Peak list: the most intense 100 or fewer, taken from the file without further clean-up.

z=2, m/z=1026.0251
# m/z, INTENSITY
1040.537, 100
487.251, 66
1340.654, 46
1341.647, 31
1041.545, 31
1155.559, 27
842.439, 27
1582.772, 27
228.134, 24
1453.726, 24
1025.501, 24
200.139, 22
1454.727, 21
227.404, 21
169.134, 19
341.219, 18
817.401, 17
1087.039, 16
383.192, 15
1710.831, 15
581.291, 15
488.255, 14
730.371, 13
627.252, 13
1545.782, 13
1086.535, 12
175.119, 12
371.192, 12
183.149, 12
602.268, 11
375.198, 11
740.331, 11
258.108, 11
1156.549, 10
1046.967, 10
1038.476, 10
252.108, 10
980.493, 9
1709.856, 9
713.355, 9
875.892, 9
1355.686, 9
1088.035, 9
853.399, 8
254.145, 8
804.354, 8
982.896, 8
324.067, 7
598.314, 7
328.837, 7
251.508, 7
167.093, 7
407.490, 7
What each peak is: 175.119 y1 +R, 375.198 y3 +AE, 842.439 y7, 1040.537 y9 +PT, 1155.559 y10 +D, 1340.654 y12 +GQ, 1453.726 y13 +L, 1582.772 y14 +E, 1710.831 y15 +Q, 228.134 b2 +NL, 341.219 b3 +L, 598.314 b5 +QE, 581.291 b5-NH3, 200.139 a2, 258.108 internal-QE, 371.192 internal-LQE, 1041.545 y9 isotope, 1341.647 y12 isotope, 1454.727 y13 isotope
Ranked matches: {"NLLQELGQDPTPEQIAER": "99%"}
Modified residues: none; Explained intensity: 52%; Bonds covered: 10 of 17; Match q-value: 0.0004; Protein match: RNA polymerase sigma factor SigA (sigA, P0A4I9); Order not shown by the fragments: N1-L2, G7-Q8, P10-T11, P12-I15, A16-E17

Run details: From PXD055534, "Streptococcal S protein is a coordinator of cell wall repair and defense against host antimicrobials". The sample was sourced from Streptococcus pneumoniae D39. The sample: strain: D39; material: cell lysate; medium: C+Y medium; time: exponential phase (OD600 0.2); extract: GFP-Trap pull-down. Proteins were subjected to digestion with trypsin. MS/MS acquired on Orbitrap Exploris 480.